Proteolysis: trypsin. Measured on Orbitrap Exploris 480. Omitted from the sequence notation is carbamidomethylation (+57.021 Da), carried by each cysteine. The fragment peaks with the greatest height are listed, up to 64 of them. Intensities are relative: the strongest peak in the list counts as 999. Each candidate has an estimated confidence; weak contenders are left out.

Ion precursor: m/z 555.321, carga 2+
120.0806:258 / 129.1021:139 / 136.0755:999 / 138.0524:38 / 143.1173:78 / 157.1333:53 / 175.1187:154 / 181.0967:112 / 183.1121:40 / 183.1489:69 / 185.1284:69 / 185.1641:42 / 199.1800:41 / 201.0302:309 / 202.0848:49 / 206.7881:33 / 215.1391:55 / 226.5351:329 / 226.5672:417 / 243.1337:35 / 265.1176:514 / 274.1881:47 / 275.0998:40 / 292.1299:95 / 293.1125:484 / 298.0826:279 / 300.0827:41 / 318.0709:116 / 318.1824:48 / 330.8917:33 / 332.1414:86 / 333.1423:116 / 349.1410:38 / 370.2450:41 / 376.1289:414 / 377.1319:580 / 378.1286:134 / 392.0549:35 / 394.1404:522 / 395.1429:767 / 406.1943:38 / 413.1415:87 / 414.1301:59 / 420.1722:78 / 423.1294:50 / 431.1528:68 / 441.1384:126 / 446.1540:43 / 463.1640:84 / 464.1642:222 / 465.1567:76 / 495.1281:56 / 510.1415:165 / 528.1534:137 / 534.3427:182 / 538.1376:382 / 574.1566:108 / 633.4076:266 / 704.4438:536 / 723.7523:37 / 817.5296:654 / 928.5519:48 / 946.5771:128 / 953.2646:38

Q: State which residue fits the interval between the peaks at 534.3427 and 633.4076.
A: Observed difference: 99.0649. Matching residue: valine (V). Residue mass: 99.0684.

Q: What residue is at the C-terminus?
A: That is arginine (R).

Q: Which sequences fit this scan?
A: YQ[Deamidated]IAVFLVR (confidence 0.99)

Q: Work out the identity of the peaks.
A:
120.0806: immonium F
136.0755: immonium Y
175.1187: y1
265.1176: a2
274.1881: y2
275.0998: b2-H2O
293.1125: b2
318.1824: internal AVF
370.2450: y3-NH3
406.1943: b3
534.3427: y4
633.4076: y5
704.4438: y6
817.5296: y7
946.5771: y8